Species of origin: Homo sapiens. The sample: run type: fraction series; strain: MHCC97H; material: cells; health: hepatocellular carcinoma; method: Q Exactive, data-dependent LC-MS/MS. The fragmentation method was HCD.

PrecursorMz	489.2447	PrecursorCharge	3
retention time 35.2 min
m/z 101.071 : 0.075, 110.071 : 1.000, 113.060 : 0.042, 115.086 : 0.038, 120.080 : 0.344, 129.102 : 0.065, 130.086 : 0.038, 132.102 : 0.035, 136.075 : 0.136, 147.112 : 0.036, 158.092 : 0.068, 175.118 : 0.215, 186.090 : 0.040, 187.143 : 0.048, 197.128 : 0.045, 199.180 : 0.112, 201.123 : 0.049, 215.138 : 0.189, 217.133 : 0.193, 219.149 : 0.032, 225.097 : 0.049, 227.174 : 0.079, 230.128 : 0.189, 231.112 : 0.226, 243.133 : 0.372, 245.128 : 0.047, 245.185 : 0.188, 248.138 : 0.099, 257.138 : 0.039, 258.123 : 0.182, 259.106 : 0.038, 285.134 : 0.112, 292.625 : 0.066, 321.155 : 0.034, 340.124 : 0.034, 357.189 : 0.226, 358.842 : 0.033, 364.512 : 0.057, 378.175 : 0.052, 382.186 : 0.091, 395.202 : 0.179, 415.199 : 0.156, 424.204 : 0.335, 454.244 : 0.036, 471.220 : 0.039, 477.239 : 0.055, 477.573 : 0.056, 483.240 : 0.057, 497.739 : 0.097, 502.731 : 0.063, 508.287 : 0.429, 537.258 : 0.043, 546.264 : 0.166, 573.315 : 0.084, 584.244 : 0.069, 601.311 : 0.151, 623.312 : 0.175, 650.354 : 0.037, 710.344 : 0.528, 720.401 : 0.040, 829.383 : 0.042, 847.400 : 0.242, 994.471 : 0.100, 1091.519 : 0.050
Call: QFVPFHSDLGYR
P(correct): 99%
PTMs: none; Molecular formula: C69H96N18O18; Theoretical neutral mass: 1464.7150 Da; Mass error: -1.9 ppm; Bond coverage: 8 of 11
Peak assignments: 101.071: a1; 110.071: immonium H; 120.080: immonium F; 136.075: immonium Y; 158.092: y1-17; 175.118: y1; 197.128: internal VP; 217.133: internal PF-28; 225.097: internal HS; 245.128: internal PF; 248.138: a2; 257.138: internal FH-28; 258.123: b2-18; 259.106: b2-17; 285.134: internal FH; 321.155: y2-17; 340.124: internal HSD; 357.189: b3-18; 364.512: y9^3; 378.175: y3-17; 382.186: internal PFH; 395.202: y3; 415.199: y7-18^2; 424.204: y7^2; 454.244: b4-18; 483.240: precursor-18^3; 497.739: y8^2; 508.287: y4; 537.258: y9-18^2; 546.264: y9^2; 584.244: internal PFHSD; 601.311: b5-18; 623.312: y5; 710.344: y6; 847.400: y7; 994.471: y8; 1091.519: y9